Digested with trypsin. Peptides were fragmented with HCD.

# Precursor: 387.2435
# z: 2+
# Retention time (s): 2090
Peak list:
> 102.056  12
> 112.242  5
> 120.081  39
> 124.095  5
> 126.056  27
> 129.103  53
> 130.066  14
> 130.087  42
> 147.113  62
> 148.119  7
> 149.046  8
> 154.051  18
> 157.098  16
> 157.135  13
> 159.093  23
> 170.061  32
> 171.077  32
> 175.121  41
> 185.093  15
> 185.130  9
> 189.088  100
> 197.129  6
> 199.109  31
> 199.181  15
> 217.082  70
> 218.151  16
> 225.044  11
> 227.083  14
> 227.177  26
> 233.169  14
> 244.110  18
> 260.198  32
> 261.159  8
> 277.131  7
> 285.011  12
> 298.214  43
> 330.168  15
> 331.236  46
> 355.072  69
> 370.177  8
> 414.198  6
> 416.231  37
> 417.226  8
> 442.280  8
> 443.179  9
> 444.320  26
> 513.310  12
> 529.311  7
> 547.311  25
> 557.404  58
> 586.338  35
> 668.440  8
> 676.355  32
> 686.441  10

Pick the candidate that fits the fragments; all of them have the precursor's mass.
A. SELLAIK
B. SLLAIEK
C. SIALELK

Best fit: A
b and y ions that find a matching peak: 8 for A, 2 for B and 3 for C.

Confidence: 99%
Peak labels:
mz,ion
102.056,immonium E
129.103,y1-H2O
130.087,y1-NH3
147.113,y1
189.088,a2
217.082,b2
260.198,y2
298.214,int LLA
330.168,b3
331.236,y3
444.320,y4
557.404,y5
668.440,y6-H2O
686.441,y6